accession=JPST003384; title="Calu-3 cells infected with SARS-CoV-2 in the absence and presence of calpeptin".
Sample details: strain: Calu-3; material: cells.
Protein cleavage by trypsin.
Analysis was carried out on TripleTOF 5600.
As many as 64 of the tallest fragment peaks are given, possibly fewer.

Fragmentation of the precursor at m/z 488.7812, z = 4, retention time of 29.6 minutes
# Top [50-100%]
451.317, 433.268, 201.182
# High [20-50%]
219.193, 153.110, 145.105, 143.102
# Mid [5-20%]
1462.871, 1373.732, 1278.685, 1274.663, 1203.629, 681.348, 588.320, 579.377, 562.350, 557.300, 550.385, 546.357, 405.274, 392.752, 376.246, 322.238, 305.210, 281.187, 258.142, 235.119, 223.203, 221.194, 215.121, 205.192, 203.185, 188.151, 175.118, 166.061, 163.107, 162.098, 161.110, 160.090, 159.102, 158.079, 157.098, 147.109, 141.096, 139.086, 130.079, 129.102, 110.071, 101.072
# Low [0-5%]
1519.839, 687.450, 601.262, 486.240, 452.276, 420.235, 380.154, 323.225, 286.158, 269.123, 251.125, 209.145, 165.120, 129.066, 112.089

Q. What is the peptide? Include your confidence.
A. [+304.2054]-QLQDEREAVQK[+304.2054] 0.99

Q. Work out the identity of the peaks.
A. 101.072 -> Q immonium | 405.274 -> a1 | 433.268 -> b1 | 451.317 -> y1 | 546.357 -> b2 | 562.350 -> y2-NH3 | 579.377 -> y2 | 1203.629 -> b7 | 1274.663 -> b8 | 1278.685 -> y8 | 1373.732 -> b9 | 1519.839 -> y10

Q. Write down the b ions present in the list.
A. b1, b2, b7, b8 and b9.